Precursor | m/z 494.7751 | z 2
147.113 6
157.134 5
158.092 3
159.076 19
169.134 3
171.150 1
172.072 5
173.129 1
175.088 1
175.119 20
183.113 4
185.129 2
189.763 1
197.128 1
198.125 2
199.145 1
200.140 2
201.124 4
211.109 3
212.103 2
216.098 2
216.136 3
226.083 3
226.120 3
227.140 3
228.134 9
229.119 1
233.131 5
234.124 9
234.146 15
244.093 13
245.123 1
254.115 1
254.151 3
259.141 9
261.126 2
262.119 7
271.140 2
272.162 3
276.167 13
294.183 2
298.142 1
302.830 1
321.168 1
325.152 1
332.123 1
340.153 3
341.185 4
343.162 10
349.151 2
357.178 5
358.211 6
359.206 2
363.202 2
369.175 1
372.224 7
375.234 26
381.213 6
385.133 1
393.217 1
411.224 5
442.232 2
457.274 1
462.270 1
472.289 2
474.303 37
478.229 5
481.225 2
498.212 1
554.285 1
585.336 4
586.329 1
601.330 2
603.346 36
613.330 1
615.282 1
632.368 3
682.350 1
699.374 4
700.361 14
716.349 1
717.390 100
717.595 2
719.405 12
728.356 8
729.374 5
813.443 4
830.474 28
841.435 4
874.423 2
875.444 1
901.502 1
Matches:
#1 SAINEVVTR, 99%
Molecular formula: C41H73N13O15
Error: +0.7 ppm
Matched intensity: 70%
Backbone bonds with an ion: 7 of 8
Stretches of unproven order: S1-A2
Ions assigned: 175.119 y1, 276.167 y2, 375.234 y3, 474.303 y4, 603.346 y5, 717.390 y6, 830.474 y7, 159.076 b2, 272.162 b3, 158.092 y1-NH3, 259.141 y2-NH3, 358.211 y3-NH3, 457.274 y4-NH3, 585.336 y5-H2O, 699.374 y6-H2O, 700.361 y6-NH3, 813.443 y7-NH3, 254.151 b3-H2O, 369.175 b4-NH3, 157.134 int AI-CO, 171.150 int VV-CO, 173.129 int VT-CO, 183.113 int VT-H2O, 185.129 int AI, 199.145 int VV, 200.140 int IN-CO, 201.124 int VT, 211.109 int EV-H2O, 216.098 int NE-CO, 226.083 int NE-H2O, 228.134 int IN, 229.119 int EV, 244.093 int NE, 325.152 int NEV-H2O, 343.162 int NEV, 357.178 int INE, 442.232 int NEVV

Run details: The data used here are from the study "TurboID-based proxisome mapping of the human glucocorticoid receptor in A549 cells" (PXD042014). In terms of species, the sample is from Homo sapiens. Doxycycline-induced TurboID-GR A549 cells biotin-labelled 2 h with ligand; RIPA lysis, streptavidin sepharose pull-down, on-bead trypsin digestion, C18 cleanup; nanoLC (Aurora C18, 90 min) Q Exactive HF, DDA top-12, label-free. Sample conditions: strain: A549; material: cells; extract: streptavidin pull-down of biotinylated proteins. Proteins were digested with trypsin. MS2 spectra: HCD, acquired on Q Exactive HF.